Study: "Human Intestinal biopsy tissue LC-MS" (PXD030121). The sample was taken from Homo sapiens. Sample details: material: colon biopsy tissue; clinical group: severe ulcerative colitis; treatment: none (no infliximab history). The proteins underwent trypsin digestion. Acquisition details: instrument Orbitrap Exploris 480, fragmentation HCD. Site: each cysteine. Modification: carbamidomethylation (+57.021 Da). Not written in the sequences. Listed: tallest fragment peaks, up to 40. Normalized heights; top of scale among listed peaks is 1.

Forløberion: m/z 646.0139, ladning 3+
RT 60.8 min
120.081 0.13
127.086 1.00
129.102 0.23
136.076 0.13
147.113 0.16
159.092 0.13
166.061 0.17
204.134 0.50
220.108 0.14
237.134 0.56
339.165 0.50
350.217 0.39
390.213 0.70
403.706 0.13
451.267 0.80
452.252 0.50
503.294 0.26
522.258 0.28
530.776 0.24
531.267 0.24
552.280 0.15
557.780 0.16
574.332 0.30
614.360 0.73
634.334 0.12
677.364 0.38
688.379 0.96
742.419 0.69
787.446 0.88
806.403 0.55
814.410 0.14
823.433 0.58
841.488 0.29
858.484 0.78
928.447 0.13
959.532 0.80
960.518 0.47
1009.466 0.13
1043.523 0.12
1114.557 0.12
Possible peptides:
#1 VHLTPEEK(carb)TAVNALWGK (90%)
Monoisotopic mass: 1935.0214 Da
Mass error: -0.8 ppm
Backbone bonds with an ion: 14 of 16
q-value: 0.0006
Taxon: Homo sapiens
Matched peaks: 688.379 [y6+]; 787.446 [y7+]; 451.267 [b4+]; 959.532 [y9+]; 858.484 [y8+]; 390.213 [y3+]; 237.134 [b2+]; 806.403 [b7+]; 204.134 [y2+]; 350.217 [b3+]; 677.364 [b6+]; 574.332 [y5+]; 503.294 [y4+]; 531.267 [b9-NH3++]; 530.776 [b9-H2O++]; 129.102 [y1-H2O+]; 147.113 [y1+]; 159.092 [Imm-W]; 403.706 [b7++]